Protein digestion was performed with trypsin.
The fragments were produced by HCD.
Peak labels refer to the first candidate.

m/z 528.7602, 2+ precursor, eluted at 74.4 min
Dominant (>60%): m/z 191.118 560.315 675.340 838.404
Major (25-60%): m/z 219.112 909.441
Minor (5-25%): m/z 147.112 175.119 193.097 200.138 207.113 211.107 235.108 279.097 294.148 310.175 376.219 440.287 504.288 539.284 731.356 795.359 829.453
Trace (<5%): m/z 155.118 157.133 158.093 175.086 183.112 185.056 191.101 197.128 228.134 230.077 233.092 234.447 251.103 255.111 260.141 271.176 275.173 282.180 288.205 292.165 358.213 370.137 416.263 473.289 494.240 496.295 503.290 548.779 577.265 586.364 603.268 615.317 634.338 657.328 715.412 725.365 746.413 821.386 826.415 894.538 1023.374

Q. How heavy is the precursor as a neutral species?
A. M = (m/z − 1.00728) × 2 = 1055.506 Da.

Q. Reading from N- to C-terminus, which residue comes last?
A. Arginine (R).

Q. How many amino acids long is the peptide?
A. Number of residues: 9.

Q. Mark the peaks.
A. {"y1": 175.119, "y2": 288.205, "y3": 416.263, "y4": 503.290, "y5": 560.315, "y6": 675.340, "y7": 838.404, "y8": 909.441, "b2": 219.112, "y1-NH3": 158.093, "y2-NH3": 271.176, "y6-H2O": 657.328, "a2": 191.118, "AY-CO internal": 207.113, "AY internal": 235.108, "YD-CO internal": 251.103, "YD internal": 279.097}

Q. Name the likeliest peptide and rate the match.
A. FAYDGSQLR
Certainty: 99%

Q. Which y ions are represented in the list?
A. y1, y2, y3, y4, y5, y6, y7 and y8.

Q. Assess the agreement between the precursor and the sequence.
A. The calculated value is m/z 528.7591, and the resulting error is +2.1 ppm.

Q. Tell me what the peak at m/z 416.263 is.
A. For m/z 416.263, the assignment is y3: the last 3 residues (QLR), charge 1+.

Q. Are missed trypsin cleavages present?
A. None.